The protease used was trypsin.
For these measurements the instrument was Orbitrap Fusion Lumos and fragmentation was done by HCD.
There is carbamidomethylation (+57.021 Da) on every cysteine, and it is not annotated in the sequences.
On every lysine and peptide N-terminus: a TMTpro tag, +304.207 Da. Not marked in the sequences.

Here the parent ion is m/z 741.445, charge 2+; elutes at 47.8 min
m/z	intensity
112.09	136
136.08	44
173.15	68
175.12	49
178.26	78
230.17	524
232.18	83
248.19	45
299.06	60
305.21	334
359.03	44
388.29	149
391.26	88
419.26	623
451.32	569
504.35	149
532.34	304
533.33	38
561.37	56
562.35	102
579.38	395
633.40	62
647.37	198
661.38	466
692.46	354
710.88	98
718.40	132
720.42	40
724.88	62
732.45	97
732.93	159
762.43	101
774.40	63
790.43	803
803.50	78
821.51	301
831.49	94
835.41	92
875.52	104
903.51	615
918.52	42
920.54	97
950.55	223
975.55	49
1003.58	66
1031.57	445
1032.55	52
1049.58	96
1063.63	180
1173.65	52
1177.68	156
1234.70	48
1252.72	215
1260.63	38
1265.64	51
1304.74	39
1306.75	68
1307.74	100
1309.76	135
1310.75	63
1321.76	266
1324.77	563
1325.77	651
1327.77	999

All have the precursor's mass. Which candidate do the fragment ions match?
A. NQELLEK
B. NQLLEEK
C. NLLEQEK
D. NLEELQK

D - NLEELQK. The matched b and y ions number 4 for A, 4 for B, 6 for C and 12 for D.

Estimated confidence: firm, 99%
Fragment annotation: y1 451.32, y2 579.38, y3 692.46, y4 821.51, y5 950.55, y6 1063.63, b1 419.26, b2 532.34, b3 661.38, b4 790.43, b5 903.51, b6 1031.57, y2-H2O 561.37, y2-NH3 562.35, y4-H2O 803.50, a1 391.26, a2 504.35, a4 762.43, a5 875.52, a6 1003.58, precursor-H2O(2+) 732.45, precursor-NH3(2+) 732.93, tag ion 305.21